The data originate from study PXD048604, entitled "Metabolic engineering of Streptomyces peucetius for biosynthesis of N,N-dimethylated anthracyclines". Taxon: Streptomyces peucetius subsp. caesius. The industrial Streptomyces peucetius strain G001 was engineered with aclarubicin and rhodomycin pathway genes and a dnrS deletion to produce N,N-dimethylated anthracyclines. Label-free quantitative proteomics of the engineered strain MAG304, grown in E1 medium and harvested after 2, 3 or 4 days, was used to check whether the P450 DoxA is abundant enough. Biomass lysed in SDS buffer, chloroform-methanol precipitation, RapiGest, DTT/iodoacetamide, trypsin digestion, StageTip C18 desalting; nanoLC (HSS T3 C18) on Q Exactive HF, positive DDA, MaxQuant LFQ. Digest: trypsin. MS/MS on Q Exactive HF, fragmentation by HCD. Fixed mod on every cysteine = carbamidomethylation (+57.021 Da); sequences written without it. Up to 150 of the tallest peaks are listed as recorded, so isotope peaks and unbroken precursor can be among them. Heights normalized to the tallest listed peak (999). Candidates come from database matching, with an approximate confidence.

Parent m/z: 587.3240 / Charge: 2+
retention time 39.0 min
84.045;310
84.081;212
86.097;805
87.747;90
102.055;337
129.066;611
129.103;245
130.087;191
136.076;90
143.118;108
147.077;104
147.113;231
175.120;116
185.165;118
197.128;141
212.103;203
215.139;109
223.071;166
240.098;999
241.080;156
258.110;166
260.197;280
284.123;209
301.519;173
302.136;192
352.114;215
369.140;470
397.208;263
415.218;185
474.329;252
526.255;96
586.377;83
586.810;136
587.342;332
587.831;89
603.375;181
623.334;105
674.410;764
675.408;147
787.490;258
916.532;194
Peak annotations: 84.045: imm E-H2O | 84.081: imm K-NH3 | 86.097: imm L/I | 102.055: a(1) | 129.103: y(1)-H2O | 130.087: y(1)-NH3 | 147.113: y(1) | 197.128: internal-TI-H2O | 215.139: internal-TI | 240.098: b(2)-H2O | 241.080: b(2)-NH3 | 258.110: b(2) | 260.197: y(2) | 284.123: internal-AET-H2O | 302.136: internal-AET | 369.140: b(3)-H2O | 415.218: internal-IAET | 474.329: y(4) | 603.375: y(5) | 674.410: y(6) | 675.408: y(6) iso1 | 787.490: y(7) | 916.532: y(8)
Peptide matches:
1. EQEIAETIIK (confidence 0.99)
Mods: none
Molecular formula: C51H88N12O19
Precursor mass error: +3.9 ppm
Cleavages seen: 7 of 9
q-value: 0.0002
Neutral mass: 1172.633 Da
Order taken from the database: E1-Q2, T7-I8